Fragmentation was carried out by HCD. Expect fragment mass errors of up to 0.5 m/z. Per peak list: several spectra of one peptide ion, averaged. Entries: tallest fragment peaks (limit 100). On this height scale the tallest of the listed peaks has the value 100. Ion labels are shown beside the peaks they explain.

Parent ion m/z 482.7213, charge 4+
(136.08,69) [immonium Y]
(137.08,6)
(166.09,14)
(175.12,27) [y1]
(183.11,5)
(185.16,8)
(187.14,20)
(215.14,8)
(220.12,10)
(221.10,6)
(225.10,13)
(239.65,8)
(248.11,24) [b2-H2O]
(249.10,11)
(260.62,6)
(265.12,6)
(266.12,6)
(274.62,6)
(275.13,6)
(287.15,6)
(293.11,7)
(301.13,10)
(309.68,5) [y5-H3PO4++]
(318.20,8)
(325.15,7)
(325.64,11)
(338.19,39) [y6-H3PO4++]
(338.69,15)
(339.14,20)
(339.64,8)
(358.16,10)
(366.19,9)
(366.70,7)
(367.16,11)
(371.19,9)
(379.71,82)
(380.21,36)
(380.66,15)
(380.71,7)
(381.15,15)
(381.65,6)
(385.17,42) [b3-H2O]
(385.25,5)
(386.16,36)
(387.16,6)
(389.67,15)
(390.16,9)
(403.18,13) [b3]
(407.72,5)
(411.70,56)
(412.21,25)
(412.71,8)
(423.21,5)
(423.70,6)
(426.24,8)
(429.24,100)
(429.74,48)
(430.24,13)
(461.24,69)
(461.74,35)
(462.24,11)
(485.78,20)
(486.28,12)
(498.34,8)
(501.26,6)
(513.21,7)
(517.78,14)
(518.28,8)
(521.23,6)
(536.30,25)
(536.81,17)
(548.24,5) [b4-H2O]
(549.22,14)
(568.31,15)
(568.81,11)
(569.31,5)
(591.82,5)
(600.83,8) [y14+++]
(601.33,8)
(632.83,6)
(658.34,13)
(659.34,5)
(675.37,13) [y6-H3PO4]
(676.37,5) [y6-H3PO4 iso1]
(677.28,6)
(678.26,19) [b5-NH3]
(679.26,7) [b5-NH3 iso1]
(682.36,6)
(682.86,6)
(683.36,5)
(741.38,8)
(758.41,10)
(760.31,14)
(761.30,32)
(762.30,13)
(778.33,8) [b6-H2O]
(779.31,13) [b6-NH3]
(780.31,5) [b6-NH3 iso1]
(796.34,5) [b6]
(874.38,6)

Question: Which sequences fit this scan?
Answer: QHHYETIVM(ox)GAS(ph)FRR
Posterior probability: 99%